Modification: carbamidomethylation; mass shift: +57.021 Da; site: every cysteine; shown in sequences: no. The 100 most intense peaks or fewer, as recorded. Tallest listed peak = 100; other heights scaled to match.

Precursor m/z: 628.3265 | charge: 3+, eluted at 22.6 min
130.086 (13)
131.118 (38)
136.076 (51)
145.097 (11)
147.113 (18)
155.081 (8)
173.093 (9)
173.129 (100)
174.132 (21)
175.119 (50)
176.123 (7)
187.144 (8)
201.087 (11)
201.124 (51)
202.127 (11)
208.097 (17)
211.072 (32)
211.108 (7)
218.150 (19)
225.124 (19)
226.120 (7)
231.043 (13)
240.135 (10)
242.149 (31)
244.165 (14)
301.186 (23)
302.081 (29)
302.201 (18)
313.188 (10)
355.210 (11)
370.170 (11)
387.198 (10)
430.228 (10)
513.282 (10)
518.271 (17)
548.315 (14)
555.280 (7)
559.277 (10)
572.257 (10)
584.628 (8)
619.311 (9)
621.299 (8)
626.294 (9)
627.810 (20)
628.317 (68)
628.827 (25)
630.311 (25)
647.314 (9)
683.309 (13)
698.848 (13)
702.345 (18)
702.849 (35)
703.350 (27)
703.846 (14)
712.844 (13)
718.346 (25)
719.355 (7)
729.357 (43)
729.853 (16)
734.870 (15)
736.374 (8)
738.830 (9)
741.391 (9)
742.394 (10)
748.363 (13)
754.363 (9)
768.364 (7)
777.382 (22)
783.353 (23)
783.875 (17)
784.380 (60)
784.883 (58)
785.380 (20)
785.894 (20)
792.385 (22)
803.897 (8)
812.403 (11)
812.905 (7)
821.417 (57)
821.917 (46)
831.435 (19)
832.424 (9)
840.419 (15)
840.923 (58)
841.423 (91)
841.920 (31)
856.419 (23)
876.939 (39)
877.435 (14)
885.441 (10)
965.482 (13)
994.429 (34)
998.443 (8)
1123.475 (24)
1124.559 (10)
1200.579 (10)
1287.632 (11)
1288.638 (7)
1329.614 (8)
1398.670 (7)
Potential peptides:
1. LQALKEDGGAS(-h2o)LAEYHAK | 50%
2. LQALKED(-h2o)GGASLAEYHAK | 30%
Protein match: Apolipoprotein A-I (APOA1, A0A452S0P0)
Location: 201-218
Peak assignments for the first candidate: 130.086 [y1-NH3], 136.076 [imm. Y], 147.113 [y1], 201.124 [y2-NH3], 202.127 [y2-NH3 isotope], 218.150 [y2], 225.124 [b2-NH3], 242.149 [b2], 313.188 [b3], 355.210 [y3], 518.271 [y4], 647.314 [y5], 718.346 [y6], 719.355 [y6 isotope], 729.357 [y14++], 729.853 [y14++ isotope], 777.382 [y15-NH3++], 812.403 [y16-H2O++], 812.905 [y16-H2O++ isotope], 821.417 [y16++], 821.917 [y16++ isotope], 831.435 [y7], 876.939 [y17-NH3++], 877.435 [y17-NH3++ isotope], 885.441 [y17++], 1200.579 [y12], 1329.614 [y13]

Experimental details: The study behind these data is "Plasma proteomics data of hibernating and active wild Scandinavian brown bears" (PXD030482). The sample analysed here came from Ursus arctos arctos. Sample conditions: material: blood plasma (EDTA); extract: 50K MWCO filter permeate. Proteins were digested with trypsin. Run on Q Exactive HF, fragmented with HCD.